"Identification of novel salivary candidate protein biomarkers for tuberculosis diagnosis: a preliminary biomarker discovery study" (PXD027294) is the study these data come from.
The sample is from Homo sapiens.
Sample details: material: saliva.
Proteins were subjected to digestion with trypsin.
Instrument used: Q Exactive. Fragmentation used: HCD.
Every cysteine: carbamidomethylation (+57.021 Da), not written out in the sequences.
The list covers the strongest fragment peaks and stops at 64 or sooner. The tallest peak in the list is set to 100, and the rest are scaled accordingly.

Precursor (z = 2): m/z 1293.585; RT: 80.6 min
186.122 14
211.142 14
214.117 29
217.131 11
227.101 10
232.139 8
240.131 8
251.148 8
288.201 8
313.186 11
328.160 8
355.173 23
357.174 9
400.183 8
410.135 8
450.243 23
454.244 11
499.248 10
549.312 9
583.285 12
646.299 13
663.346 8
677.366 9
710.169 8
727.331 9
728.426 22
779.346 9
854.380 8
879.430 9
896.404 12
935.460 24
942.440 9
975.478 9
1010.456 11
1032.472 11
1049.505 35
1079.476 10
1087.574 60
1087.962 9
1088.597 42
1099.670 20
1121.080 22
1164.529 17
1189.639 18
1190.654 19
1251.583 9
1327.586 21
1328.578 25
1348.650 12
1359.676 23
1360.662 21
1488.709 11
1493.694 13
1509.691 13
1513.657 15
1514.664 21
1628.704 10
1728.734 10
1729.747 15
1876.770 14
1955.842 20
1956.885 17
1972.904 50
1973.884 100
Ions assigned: 186.122 [a2]; 214.117 [b2]; 232.139 [y2]; 313.186 [b3]; 400.183 [internal-VDGQ]; 450.243 [y4]; 549.312 [y5]; 677.366 [y6]; 935.460 [y9]; 1032.472 [y10-NH3]; 1049.505 [y10]; 1164.529 [y11]; 1327.586 [y12]; 1328.578 [y12 13C]; 1513.657 [y13]; 1514.664 [y13 13C]; 1628.704 [y14]; 1729.747 [y15]; 1955.842 [y17-H2O]; 1973.884 [y17]
ID: NVVDGQPFTN[Deamidated]WYDNGSNQVAFGR
Certainty: 0.90
Other candidates: -
Modified residues: deamidation on N10
Elemental formula: C114H160N32O38
Monoisotopic mass: 2585.1571 Da
Matched intensity: 39%
Cleavages seen: 14 of 22
Precursor neutral mass: 2585.155 Da